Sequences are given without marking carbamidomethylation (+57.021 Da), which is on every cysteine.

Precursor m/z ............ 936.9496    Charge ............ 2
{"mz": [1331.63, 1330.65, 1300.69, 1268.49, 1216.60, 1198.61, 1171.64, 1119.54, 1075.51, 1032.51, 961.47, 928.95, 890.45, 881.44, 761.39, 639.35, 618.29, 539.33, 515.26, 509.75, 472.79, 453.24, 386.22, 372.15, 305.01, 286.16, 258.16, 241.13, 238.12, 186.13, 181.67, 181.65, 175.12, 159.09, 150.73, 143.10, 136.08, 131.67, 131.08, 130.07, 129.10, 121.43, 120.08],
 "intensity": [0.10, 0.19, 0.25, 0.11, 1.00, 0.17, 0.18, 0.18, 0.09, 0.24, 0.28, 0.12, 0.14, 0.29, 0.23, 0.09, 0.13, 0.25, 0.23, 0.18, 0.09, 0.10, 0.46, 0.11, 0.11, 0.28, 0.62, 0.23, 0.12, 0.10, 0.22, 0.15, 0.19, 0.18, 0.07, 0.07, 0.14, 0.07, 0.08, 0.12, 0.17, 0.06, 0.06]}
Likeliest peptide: WVAGENPSAAEFVEPNR [0.99]
Mods: none; Formula: C83H121N23O27; Calculated monoisotopic mass: 1871.8802 Da; Intensity explained: 53%; Cleavages seen: 11 of 16; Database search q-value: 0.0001; Organism: Mycobacterium tuberculosis; Measured neutral mass: 1871.885 Da
Fragment annotation:
- y1, 175.12
- y3, 386.22
- y4, 515.26
- y6, 761.39
- y7, 890.45
- y8, 961.47
- y9, 1032.51
- y10, 1119.54
- y11, 1216.60
- y12, 1330.65
- b2, 286.16
- a2, 258.16
- int. AGEN, 372.15
- immonium F, 120.08
- immonium W, 159.09

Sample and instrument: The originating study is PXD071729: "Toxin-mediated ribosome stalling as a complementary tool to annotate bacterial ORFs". Origin (species): Mycobacterium tuberculosis H37Rv. Proteins were digested with trypsin. Instrument for these spectra: Orbitrap Eclipse.